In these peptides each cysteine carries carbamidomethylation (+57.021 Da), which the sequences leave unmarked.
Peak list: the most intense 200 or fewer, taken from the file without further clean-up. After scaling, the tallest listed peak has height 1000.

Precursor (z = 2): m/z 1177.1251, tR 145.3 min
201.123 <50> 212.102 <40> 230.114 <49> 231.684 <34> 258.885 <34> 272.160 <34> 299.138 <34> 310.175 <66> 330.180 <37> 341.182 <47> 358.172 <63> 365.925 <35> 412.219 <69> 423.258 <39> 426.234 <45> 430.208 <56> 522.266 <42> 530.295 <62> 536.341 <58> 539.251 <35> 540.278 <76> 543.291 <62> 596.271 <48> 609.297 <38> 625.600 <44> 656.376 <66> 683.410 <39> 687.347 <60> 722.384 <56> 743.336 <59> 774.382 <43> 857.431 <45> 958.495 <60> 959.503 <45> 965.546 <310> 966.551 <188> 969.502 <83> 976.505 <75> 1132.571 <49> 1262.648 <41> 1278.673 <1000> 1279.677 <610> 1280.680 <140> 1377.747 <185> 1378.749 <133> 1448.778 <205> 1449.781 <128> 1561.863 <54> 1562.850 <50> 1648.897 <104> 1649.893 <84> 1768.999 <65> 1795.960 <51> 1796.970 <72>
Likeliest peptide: TGAQSLFSLAVPSEPNAFLLYK (prob. 0.99)
Elemental formula: C110H169N25O32
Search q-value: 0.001
Source protein: Pentraxin family member (LOC115570704, A0A671V938)
Position in protein: 61-82
Residues the ladder does not order: T1-A3, S5-L6, P12-E14, P15-A17, Y21-K22
Annotated peaks: y2 +YK (310.175); y3 +L (423.258); y4 +L (536.341); y5 +F (683.410); y8 +PNA (965.546); y11 +PSE (1278.673); y12 +V (1377.747); y13 +A (1448.778); y14 +L (1561.863); y15 +S (1648.897); y16 +F (1795.960); b3 +TGA (230.114); b4 +Q (358.172); b10 (976.505); b3-H2O (212.102); b6-H2O (540.278); b7-H2O (687.347); b8-H2O (774.382); b10-H2O (958.495); a4 (330.180); int(SL) (201.123); int(SLA) (272.160); int(PNAF) (430.208); int(PNAFL) (543.291); int(PSEPNA) (596.271); int(PNAFLL) (656.376); b10-H2O M+1 (959.503); y8 M+1 (966.551); y11 M+1 (1279.677); y11 M+2 (1280.680); y12 M+1 (1378.749); y13 M+1 (1449.781); y15 M+1 (1649.893); y16 M+1 (1796.970)

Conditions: The sample was taken from Sparus aurata. Proteins were subjected to digestion with trypsin. Note that the instrument was Q Exactive.